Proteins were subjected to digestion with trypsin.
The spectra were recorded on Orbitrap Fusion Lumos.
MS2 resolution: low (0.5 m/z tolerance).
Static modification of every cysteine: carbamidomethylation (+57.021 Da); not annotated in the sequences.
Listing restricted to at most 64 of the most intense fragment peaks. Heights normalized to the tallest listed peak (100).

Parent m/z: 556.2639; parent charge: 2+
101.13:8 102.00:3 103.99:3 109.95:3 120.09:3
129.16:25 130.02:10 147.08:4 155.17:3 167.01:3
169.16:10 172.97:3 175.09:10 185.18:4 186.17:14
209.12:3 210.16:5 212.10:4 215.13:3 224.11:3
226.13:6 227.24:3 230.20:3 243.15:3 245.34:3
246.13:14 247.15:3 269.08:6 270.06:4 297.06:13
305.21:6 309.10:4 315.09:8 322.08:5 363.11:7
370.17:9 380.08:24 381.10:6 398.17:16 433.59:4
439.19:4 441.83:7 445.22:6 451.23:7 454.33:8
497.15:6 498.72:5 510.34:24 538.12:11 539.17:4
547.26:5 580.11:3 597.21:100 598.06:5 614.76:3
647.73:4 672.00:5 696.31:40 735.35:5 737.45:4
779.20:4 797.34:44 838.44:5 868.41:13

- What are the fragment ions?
  175.09 (y1 +R), 322.08 (y2 +F), 510.34 (y4 +GM), 597.21 (y5 +S), 696.31 (y6 +V), 797.34 (y7 +T), 315.09 (b3 +EGQ), 305.21 (y2-NH3), 454.33 (y8-H2O²⁺), 169.16 (b2-H2O), 297.06 (b3-H2O), 398.17 (b4-H2O), 497.15 (b5-H2O), 103.99 (imm(M)), 120.09 (imm(F)), 598.06 (y5+i)

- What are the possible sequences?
  EGQTVSGMFR
Conf.: 99%

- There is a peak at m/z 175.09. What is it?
  The m/z 175.09 peak is y1, meaning the last residue (R), charge 1+.

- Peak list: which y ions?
  y1, y2, y4, y5, y6 and y7.

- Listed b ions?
  b3.